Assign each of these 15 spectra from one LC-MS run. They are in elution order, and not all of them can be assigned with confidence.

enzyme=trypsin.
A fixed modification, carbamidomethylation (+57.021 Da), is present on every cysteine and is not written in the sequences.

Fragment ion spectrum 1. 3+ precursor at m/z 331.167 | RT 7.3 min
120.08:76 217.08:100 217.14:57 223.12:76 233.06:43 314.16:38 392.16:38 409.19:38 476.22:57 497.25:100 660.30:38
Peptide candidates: no reliable match
Measured neutral mass: 990.479 Da

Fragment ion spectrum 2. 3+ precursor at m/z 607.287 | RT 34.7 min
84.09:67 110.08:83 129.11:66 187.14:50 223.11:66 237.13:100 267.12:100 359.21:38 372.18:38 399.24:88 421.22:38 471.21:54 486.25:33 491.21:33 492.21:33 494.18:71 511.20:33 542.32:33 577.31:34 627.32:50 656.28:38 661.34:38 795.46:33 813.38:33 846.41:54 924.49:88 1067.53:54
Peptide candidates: unassigned
Measured neutral mass: 1818.839 Da

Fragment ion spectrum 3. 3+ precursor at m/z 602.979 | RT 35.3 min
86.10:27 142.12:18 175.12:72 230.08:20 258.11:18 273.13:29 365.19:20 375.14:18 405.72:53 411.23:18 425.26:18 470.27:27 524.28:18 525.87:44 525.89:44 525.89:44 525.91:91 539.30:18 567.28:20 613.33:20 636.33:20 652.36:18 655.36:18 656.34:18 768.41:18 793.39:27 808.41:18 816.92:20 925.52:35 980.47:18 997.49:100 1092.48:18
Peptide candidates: unknown
Measured neutral mass: 1805.915 Da

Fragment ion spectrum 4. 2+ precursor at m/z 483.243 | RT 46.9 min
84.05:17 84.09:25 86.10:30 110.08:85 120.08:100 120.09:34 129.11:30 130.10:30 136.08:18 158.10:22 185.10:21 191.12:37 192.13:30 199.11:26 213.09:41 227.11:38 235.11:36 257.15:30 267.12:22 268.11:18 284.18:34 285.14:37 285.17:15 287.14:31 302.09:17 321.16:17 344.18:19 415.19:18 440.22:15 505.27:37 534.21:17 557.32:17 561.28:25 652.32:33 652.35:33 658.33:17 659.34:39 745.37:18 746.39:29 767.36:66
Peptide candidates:
* TPDFGSSVR (65%)
Measured neutral mass: 964.471 Da
Assignments: 505.27 is y5+, 652.35 is y6+, 767.36 is y7+, 120.08 is immonium F

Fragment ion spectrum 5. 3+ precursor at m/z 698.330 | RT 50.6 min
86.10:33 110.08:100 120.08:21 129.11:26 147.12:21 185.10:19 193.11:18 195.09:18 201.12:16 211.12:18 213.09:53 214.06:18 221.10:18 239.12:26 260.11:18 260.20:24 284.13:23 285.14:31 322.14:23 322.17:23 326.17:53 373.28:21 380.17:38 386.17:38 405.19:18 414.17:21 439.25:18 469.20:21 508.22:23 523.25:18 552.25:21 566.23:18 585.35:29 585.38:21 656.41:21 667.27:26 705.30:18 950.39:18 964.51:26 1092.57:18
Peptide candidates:
* TMHTYHTEGAGGGHAPDIIK (65%)
* TM(ox)HTFHTEGAGGGHAPDIIK (20%)
Another sequence also explains some of the peaks.
Measured neutral mass: 2091.968 Da
Assignments under the best match: 260.20 is y2+, 373.28 is y3+, 585.35 is y5+, 964.51 is y10+, 1092.57 is y12+, 386.17 is b6++

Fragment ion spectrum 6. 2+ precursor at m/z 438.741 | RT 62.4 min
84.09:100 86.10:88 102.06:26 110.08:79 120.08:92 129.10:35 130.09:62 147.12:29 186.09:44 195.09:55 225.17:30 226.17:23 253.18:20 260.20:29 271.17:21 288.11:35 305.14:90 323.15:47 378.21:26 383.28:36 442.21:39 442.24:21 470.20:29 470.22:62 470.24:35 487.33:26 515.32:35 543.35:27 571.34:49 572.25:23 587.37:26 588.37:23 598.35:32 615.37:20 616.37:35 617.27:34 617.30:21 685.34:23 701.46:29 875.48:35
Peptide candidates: none found
Measured neutral mass: 875.467 Da

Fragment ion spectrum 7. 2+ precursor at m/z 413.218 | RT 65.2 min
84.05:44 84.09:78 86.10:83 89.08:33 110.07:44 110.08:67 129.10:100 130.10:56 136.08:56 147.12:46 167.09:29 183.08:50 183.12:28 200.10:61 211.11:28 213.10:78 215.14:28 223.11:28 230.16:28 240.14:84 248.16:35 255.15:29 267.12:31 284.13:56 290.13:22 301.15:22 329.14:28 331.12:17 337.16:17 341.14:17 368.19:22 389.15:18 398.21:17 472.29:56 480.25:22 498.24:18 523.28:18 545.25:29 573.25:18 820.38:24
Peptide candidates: no confident match
Measured neutral mass: 824.421 Da

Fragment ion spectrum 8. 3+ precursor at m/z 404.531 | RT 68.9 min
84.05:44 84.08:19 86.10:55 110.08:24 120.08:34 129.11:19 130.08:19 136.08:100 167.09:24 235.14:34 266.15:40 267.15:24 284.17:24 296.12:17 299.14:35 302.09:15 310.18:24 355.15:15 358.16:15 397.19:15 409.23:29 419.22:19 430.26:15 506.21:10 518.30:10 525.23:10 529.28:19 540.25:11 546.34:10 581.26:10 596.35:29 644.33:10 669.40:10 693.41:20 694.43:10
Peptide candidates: no confident match
Measured neutral mass: 1210.571 Da

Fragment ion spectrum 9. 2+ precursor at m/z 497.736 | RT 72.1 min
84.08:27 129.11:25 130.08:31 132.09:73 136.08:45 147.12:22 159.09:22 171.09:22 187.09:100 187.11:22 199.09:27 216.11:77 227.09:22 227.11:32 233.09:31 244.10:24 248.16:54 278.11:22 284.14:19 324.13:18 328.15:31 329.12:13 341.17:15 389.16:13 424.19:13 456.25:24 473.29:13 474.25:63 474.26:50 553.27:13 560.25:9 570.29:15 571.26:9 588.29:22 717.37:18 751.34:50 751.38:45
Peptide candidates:
* GWYNPETK (75%)
Measured neutral mass: 993.457 Da
Assignments: 248.16 is y2+, 474.26 is y4+, 588.29 is y5+, 244.10 is b2+, 456.25 is y4-H2O+, 570.29 is y5-H2O+, 389.16 is b3-H2O+, 216.11 is a2+, 328.15 is internal PET, 136.08 is immonium Y, 159.09 is immonium W

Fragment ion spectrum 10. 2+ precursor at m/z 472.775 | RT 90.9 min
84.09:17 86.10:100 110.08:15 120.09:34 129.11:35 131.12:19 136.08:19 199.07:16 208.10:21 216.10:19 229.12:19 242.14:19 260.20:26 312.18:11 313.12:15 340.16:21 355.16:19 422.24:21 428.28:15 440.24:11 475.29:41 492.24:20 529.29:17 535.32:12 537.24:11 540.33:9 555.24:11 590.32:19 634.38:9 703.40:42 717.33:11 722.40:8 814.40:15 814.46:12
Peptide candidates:
* LQLDTNLK (80%)
Measured neutral mass: 943.535 Da
Assignments: 260.20 is y2+, 475.29 is y4+, 590.32 is y5+, 703.40 is y6+

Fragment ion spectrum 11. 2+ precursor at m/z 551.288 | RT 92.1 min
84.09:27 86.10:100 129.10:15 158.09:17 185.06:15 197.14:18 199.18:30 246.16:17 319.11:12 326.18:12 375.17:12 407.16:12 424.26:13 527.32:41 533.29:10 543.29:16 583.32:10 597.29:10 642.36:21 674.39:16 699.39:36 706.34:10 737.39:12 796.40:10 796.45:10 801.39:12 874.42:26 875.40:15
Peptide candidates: no peptide assigned
Measured neutral mass: 1100.561 Da

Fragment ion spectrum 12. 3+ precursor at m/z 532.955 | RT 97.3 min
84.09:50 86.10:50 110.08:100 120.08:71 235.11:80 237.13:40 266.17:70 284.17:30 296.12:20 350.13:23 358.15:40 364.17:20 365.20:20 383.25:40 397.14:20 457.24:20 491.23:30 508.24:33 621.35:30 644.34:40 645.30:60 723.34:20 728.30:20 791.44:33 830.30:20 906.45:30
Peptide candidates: no reliable match
Measured neutral mass: 1595.843 Da

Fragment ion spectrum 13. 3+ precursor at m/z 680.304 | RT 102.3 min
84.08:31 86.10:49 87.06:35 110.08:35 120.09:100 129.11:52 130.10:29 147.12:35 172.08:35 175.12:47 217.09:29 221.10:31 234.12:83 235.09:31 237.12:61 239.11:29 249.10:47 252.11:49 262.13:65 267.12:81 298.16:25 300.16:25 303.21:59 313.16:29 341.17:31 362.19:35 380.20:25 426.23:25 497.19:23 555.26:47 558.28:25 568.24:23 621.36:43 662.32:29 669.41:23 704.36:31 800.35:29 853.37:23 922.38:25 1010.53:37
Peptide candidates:
* NFLEHNSNSNNM(ox)NGFGVK (30%)
Measured neutral mass: 2037.890 Da
Assignments: 303.21 is y3+, 234.12 is a2+, 86.10 is immonium L/I

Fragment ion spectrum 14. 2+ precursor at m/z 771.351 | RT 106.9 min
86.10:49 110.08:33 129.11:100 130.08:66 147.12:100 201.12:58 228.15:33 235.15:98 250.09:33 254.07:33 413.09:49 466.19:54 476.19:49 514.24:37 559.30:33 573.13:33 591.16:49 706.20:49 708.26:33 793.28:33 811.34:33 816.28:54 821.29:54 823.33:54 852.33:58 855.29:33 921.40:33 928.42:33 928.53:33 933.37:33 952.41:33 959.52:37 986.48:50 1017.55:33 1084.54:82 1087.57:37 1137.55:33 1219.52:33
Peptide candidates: unidentified
Measured neutral mass: 1540.687 Da

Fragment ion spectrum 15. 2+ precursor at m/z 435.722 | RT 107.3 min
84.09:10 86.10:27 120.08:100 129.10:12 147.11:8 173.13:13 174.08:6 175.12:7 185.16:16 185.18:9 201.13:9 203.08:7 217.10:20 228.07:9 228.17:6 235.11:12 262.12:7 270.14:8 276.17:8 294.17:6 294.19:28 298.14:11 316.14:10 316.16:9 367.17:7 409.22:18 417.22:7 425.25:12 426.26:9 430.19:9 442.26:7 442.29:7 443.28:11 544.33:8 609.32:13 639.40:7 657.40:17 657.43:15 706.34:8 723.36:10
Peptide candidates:
* FNSLDFK (65%)
Measured neutral mass: 869.429 Da
Assignments: 147.11 is y1+, 294.19 is y2+, 409.22 is y3+, 609.32 is y5+, 723.36 is y6+, 262.12 is b2+, 129.10 is y1-H2O+, 276.17 is y2-H2O+, 706.34 is y6-NH3+